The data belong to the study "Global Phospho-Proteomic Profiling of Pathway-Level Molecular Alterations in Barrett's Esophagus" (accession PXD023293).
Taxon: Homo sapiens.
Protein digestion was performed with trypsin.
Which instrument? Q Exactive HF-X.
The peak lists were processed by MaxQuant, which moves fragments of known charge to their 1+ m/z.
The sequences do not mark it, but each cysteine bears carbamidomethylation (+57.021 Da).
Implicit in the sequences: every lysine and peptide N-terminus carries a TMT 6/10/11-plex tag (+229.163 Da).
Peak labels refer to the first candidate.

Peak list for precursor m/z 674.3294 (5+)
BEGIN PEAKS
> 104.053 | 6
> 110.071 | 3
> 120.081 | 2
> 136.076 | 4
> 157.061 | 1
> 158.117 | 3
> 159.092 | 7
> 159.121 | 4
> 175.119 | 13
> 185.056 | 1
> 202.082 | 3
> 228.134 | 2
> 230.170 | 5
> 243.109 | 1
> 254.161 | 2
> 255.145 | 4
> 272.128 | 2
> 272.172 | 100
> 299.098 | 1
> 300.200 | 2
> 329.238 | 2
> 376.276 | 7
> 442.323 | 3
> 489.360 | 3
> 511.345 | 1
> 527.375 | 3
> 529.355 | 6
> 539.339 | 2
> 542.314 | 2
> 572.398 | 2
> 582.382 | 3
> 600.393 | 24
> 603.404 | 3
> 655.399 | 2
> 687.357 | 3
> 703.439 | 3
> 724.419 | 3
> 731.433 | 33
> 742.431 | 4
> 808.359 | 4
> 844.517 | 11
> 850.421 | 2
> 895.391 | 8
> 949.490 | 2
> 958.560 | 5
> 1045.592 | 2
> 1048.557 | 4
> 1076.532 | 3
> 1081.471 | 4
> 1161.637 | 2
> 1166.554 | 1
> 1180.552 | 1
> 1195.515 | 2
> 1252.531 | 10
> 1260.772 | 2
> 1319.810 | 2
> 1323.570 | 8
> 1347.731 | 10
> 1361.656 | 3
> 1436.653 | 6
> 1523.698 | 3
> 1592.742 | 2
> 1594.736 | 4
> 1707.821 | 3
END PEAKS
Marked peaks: immonium M 104.05; immonium Y 136.08; immonium W 159.09; y1 175.12; internal NS 202.08; internal IN 228.13; intact tag 230.17; internal AGN 243.11; y2-H2O 254.16; y2-NH3 255.15; y2 272.17; b1 329.24; b2 442.32; b3-H2O 511.35; b3 529.36; a4 572.40; b4-H2O 582.38; b4 600.39; a5 703.44; b5 731.43; b6 844.52; b7 958.56; b8 1045.59; y11 1166.55; y14 1523.70; y15 1594.74; y16 1707.82
Peptide call: VLSAMINSNDDN[+0.9840]GVLAGNWSGTYTGGRDPR, 75% or VLSAMINSN[+0.9840]DDNGVLAGNWSGTYTGGRDPR, 15%
Source protein: Protein-glutamine gamma-glutamyltransferase E (TGM3, Q08188)
Organism: Homo sapiens